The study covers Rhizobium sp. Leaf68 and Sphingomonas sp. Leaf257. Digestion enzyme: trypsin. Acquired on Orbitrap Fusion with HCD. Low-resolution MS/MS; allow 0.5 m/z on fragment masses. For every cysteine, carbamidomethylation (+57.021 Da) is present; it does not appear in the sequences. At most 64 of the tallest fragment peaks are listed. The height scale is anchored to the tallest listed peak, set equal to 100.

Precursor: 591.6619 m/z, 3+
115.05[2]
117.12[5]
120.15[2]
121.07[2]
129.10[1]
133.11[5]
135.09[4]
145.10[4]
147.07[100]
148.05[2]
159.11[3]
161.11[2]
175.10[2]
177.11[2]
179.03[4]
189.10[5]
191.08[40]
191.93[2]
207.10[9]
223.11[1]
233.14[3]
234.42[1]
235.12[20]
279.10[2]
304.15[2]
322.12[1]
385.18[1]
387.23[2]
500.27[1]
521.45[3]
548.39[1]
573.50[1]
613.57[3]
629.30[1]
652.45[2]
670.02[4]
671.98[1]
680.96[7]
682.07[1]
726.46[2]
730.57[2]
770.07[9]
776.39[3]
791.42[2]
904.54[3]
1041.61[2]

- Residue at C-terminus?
  Arginine, symbol R.

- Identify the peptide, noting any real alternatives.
  SFSLIAIHKFEIPDR - 0.99

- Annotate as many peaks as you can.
  175.10 y1, 776.39 y6, 904.54 y7, 521.45 y8^2, 613.57 y10^2, 670.02 y11^2, 726.46 y12^2, 770.07 y13^2, 235.12 b2, 207.10 a2, 120.15 imm. F

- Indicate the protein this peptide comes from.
  Ribonuclease R (rnr, A0A7Y7QSR1, Sphingomonas sanguinis), residues 212 to 226.

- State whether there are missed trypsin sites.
  Missed cleavage count: 1; located after K9.

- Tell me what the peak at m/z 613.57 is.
  The peak at m/z 613.57 is the ion y10^2, which here means the last 10 residues (AIHKFEIPDR), charge 2+.